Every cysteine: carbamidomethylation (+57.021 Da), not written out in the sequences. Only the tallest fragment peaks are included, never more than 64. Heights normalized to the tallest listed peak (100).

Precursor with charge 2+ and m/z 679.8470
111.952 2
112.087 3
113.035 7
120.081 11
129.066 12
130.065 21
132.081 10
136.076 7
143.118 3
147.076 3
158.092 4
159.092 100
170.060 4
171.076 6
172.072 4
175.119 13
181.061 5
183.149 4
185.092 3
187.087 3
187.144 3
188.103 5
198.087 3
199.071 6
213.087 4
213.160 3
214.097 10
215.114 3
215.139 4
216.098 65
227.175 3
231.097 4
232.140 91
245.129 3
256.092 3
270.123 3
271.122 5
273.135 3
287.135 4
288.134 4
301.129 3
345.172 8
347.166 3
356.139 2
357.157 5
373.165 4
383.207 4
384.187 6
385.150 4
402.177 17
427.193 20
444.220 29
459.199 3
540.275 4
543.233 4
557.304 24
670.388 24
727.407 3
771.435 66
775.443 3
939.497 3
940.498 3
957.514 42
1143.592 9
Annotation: 175.119 y1, 232.140 y2, 347.166 y3, 444.220 y4, 557.304 y5, 670.388 y6, 771.435 y7, 957.514 y8, 1143.592 y9, 216.098 b2, 402.177 b3, 158.092 y1-NH3, 215.114 y2-NH3, 427.193 y4-NH3, 540.275 y5-NH3, 939.497 y8-H2O, 198.087 b2-H2O, 199.071 b2-NH3, 385.150 b3-NH3, 188.103 a2, 185.092 internal PD-CO, 187.144 internal TI-CO, 213.087 internal PD, 215.139 internal TI, 227.175 internal IL, 270.123 internal WT-H2O, 273.135 internal NW-CO, 288.134 internal WT, 301.129 internal NW, 345.172 internal WW-CO, 373.165 internal WW, 112.087 imm. R-NH3, 159.092 imm. W, 940.498 y8-H2O 13C
Hits:
#1 TNWWTILPDGR, 99%
Modified residues: none; Elemental formula: C63H91N17O17; Calculated monoisotopic mass: 1357.6779 Da; Error: +1.1 ppm; Share of listed intensity explained: 78%; Neutral mass: 1357.679 Da; Residues the ladder does not order: T1-N2

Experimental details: The sample is from Synechococcus elongatus PCC 7942 = FACHB-805. Recorded for this sample: strain: PCC 7942; material: isolated thylakoid membranes; genotype: wild type; medium: BG11; treatment: growth light (40 µmol photons m-2 s-1); time: 14 days. Cleaved with trypsin. The peptides were measured on Q Exactive.